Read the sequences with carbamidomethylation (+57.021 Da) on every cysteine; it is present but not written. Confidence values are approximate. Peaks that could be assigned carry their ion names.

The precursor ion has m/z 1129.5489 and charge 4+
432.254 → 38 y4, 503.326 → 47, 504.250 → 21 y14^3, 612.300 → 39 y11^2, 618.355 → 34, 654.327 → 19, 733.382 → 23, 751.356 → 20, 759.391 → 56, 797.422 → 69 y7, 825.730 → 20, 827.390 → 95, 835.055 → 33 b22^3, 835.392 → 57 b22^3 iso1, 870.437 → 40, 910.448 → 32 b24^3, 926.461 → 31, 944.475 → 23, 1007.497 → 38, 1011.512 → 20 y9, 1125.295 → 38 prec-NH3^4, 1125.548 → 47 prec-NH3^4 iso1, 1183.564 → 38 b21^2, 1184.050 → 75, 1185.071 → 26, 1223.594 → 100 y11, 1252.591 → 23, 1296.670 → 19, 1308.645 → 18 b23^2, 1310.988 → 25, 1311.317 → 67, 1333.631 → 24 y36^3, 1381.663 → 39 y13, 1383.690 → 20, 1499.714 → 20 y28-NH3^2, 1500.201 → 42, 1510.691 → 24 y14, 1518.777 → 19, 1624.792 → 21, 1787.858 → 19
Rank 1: LHEHFEHLAQEEVGHSSGLIDHILYLEGTPDVDHLDAVSR
How sure: high
PTMs: none
Elemental formula: C199H300N56O65
Monoisotopic mass: 4514.1891 Da
Mass error: -5.0 ppm
Matched intensity: 45%
Precursor neutral mass: 4514.166 Da

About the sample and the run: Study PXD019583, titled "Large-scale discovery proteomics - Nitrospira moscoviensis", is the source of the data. Source organism: Nitrospira moscoviensis. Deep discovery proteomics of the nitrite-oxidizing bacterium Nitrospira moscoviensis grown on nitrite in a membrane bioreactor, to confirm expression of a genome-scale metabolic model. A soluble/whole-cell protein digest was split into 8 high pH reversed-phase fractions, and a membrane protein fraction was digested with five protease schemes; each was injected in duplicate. Soluble proteins: bead/sonication lysis, TCA precipitation, urea, DTT/IAM, trypsin, high pH RP fractionation (8 fractions). Membranes: French press, ultracentrifugation, DDM solubilisation, LysC/trypsin/chymotrypsin digests, Oasis HLB. Nano-LC DDA on Q Exactive Plus, duplicate injections. Enzyme used for proteolysis: trypsin.